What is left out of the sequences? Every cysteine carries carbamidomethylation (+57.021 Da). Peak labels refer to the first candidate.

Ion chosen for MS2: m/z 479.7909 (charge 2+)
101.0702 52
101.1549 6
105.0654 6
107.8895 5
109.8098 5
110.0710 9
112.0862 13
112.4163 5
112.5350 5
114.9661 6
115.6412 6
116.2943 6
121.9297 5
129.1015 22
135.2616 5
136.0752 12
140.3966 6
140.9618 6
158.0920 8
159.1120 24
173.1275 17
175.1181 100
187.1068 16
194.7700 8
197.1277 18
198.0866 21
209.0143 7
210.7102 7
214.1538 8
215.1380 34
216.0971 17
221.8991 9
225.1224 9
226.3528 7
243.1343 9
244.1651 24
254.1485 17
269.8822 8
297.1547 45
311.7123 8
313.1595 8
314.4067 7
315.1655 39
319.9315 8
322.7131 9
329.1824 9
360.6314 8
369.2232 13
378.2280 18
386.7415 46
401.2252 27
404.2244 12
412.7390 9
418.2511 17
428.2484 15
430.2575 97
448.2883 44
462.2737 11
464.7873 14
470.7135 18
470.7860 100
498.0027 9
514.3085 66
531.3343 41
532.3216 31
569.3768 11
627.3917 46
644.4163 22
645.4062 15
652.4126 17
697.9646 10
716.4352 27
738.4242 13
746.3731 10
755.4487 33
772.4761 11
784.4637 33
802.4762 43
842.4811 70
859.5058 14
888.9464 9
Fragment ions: {"y1 +R": 175.1181, "y3 +SR": 418.2511, "y4 +L": 531.3343, "y5 +I": 644.4163, "y5²⁺": 322.7131, "y6 +Q": 772.4761, "y6²⁺": 386.7415, "y7 +S": 859.5058, "y7²⁺": 430.2575, "b2 +VS": 187.1068, "b3 +Q": 315.1655, "b4 +I": 428.2484, "b7 +LSR": 784.4637, "y1-NH3": 158.0920, "y3-NH3": 401.2252, "y4-NH3": 514.3085, "y5-NH3": 627.3917, "y6-NH3": 755.4487, "y6-NH3²⁺": 378.2280, "y7-NH3": 842.4811, "b3-H2O": 297.1547, "a2": 159.1120, "prec-H2O²⁺": 470.7860, "internal-SQ-H2O": 198.0866, "internal-SQ": 216.0971, "internal-SQI": 329.1824, "imm(Q)": 101.0702, "imm(R-NH3)": 112.0862}
Best candidate: VSQILSRR
Assignment confidence: very high
Molecular formula: C40H75N15O12
Theoretical neutral mass: 957.5720 Da
Matched intensity: 61%
Bond coverage: 6 of 7
Observed mass: 957.567 Da

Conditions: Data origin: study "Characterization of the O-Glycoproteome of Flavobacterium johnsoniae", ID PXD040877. The sample was obtained from Flavobacterium johnsoniae UW101. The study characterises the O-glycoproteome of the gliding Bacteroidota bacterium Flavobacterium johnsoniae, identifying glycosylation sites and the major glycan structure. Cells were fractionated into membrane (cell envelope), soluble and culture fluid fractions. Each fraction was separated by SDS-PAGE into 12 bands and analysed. Sample conditions: strain: UW101; extract: SDS-PAGE gel bands, trypsin digest. Protease for the digest: trypsin. Instrument for these spectra: Orbitrap Fusion Lumos.